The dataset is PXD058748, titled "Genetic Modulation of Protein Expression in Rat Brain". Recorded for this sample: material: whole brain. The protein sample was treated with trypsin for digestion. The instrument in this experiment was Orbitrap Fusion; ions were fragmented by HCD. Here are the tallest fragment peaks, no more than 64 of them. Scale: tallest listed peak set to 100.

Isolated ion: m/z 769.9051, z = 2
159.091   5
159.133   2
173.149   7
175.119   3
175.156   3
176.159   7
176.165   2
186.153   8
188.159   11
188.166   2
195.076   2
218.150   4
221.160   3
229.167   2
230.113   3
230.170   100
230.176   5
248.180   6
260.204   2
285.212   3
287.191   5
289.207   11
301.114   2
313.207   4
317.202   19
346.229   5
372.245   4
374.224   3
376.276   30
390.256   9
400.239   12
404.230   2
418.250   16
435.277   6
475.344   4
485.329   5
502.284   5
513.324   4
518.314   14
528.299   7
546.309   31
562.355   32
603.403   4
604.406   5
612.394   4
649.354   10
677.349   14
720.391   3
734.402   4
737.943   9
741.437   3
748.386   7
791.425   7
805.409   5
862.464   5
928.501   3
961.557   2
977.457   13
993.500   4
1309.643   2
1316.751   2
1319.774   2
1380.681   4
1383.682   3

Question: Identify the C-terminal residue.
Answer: Lysine, written K.

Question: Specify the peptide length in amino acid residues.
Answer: 10 residues.

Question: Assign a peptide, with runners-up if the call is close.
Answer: [TMT6plex]-STQMAGGDWK[TMT6plex]
Estimated confidence: very strong, 99%

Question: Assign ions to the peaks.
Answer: y1 = 376.276, y2 = 562.355, y4 = 734.402, y5 = 791.425, y6 = 862.464, y7 = 993.500, b1 = 317.202, b2 = 418.250, b3 = 546.309, b4 = 677.349, b5 = 748.386, b6 = 805.409, b8 = 977.457, b2-H2O = 400.239, b3-H2O = 528.299, a1 = 289.207, a2 = 390.256, a3 = 518.314, a4 = 649.354, a5 = 720.391, int(TQ) = 230.113, int(AGGD) = 301.114, imm(W) = 159.091, intact tag = 230.170

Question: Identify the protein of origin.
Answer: Protein phosphatase 1, regulatory subunit 13B (Ppp1r13b, A0ABK0LM46), residues 498 to 507.

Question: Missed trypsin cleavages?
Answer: Zero missed sites.

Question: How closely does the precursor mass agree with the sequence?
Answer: The computed m/z is 769.9055; the error is therefore -0.5 ppm.